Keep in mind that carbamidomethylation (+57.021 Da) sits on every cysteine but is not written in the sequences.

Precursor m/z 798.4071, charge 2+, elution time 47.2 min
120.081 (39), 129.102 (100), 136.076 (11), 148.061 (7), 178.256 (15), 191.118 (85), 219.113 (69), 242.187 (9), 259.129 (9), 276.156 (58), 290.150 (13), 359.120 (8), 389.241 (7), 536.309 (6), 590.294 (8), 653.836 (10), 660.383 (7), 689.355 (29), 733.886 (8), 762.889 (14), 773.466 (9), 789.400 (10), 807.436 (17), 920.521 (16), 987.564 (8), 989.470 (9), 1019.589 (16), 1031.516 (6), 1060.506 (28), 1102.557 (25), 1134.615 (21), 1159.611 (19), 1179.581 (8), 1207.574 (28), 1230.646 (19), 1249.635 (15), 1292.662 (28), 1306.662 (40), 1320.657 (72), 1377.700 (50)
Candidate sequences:
#1 AFAGDDVIRDFLKE	high
Modifications: none
Molecular formula: C72H110N18O23
Calculated monoisotopic mass: 1594.7991 Da
Error: +0.3 ppm
Cleavages seen: 12 of 13
Neutral mass: 1594.800 Da
Order not shown by the fragments: R9-D10
Peak annotations:
- 191.12: a2
- 1320.66: b12
- 219.11: b2
- 276.16: y2
- 1377.70: y12
- 1306.66: y11
- 120.08: immonium F
- 689.36: y12++
- 1207.57: b11
- 1060.51: b10
- 1292.66: a12
- 1134.62: y9
- 807.44: y6
- 920.52: y7
- 1019.59: y8
- 1249.64: y10
- 762.89: y13++
- 290.15: b3
- 789.40: parent-H2O++
- 653.84: y11++
- 259.13: y2-NH3
- 242.19: LK internal
- 359.12: AGDD internal
- 1179.58: a11
- 148.06: y1
- 389.24: y3
- 536.31: y4

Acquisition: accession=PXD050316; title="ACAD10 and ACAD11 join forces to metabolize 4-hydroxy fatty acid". Organism of origin: Homo sapiens. Sample details: material: cell lysate affinity pull-down; extract: anti-HA pull-down. Proteins were proteolysed with Glu-C. Tandem mass spectra were obtained on Orbitrap Fusion Lumos by means of HCD fragmentation.